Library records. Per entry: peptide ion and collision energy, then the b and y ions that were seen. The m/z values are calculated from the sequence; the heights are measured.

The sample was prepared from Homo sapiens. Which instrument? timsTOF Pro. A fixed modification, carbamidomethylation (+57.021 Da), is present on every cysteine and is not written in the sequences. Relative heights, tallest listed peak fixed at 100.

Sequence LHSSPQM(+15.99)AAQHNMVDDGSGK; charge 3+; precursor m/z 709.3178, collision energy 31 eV
```text
1067.494,54 (b10);
938.402,70 (y18^2);
922.393,48 (y9);
808.351,13 (y8);
802.843,68 (y15^2);
677.310,19 (y7);
594.259,100 (y11^2)
```

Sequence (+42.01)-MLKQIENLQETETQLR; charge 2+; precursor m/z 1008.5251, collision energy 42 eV
```text
1231.628,85 (y10);
1140.608,66 (b9);
1012.550,65 (b8);
1004.501,13 (y8);
876.442,30 (y7);
785.423,100 (b6);
415.237,92 (b3)
```

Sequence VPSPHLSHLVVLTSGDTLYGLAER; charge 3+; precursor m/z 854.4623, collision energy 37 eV
```text
1395.711,14 (y13);
1282.627,10 (y12);
1279.752,4 (b12);
1181.580,33 (y11);
1094.548,57 (y10);
1037.552,24 (b20^2);
1037.526,27 (y9);
1022.557,63 (y19^2);
922.499,20 (y8);
855.447,100 (b8);
821.452,69 (y7);
820.444,63 (b16^2);
708.367,33 (y6);
640.380,43 (b12^2);
631.356,39 (b6);
583.838,52 (b11^2);
545.304,26 (y5);
534.303,38 (b10^2);
484.769,29 (b9^2);
428.227,51 (b8^2);
381.213,42 (b4);
375.199,9 (y3);
197.128,37 (b2)
```

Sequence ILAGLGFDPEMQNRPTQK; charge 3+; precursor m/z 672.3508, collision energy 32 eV
```text
1228.610,34 (y10);
1131.557,25 (y9);
1002.515,55 (y8);
894.939,75 (y16^2);
871.474,29 (y7);
859.420,100 (y15^2);
774.367,93 (y13^2);
745.856,14 (y12^2);
614.809,56 (y10^2);
501.761,81 (y8^2);
473.272,45 (y4);
355.234,67 (b4);
227.175,61 (b2)
```

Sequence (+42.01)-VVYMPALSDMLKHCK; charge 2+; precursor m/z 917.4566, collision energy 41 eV
```text
1593.759,35 (y13);
1202.602,42 (y10);
1149.532,31 (b10);
1131.565,69 (y9);
1018.481,77 (y8);
703.348,76 (b6);
632.311,100 (b5)
```

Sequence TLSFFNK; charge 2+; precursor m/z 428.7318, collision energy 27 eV
```text
755.409,38 (y6);
642.325,100 (y5);
555.293,70 (y4);
408.224,98 (y3);
261.156,48 (y2)
```